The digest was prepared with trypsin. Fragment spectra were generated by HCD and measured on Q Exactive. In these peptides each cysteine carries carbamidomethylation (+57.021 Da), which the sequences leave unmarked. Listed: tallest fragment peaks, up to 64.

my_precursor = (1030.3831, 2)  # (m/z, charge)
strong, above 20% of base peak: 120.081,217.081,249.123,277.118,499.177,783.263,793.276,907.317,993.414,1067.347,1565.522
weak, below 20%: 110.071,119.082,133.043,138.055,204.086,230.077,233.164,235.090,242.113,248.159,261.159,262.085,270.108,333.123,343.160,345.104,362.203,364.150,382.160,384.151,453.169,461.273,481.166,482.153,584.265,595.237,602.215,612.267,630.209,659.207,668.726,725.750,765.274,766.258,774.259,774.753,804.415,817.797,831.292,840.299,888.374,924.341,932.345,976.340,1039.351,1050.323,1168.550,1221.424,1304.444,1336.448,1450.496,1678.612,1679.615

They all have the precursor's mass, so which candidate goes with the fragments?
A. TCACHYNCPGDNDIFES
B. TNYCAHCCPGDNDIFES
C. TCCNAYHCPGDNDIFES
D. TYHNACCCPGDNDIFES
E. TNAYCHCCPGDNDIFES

TCACHYNCPGDNDIFES, listed as A. The number of matched b and y ions is 17 for A, 13 for B, 14 for C, 13 for D and 13 for E.

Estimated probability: 0.99
Fragment assignments: Imm-H = 110.07, Imm-F = 120.08, Imm-C(cam) = 133.04, y2-18 = 217.08, DN internal = 230.08, IF-28 internal = 233.16, y2 = 235.09, FE-28 internal = 249.12, IF internal = 261.16, b2 = 262.09, PGD internal = 270.11, FE internal = 277.12, b3 = 333.12, NDI internal = 343.16, DND internal = 345.10, y3-18 = 364.15, y3 = 382.16, PGDN internal = 384.15, PGDND internal = 499.18, b10-18^2 = 602.22, b5 = 630.21, b11^2 = 668.73, b12^2 = 725.75, a6 = 765.27, b13-18^2 = 774.26, b13-17^2 = 774.75, b13^2 = 783.26, b6 = 793.28, b14-17^2 = 831.29, b7 = 907.32, y9 = 993.41, a8 = 1039.35, b8-17 = 1050.32, b8 = 1067.35, b10 = 1221.42, b11 = 1336.45, b12 = 1450.50, b13 = 1565.52, b14 = 1678.61, b14+i = 1679.62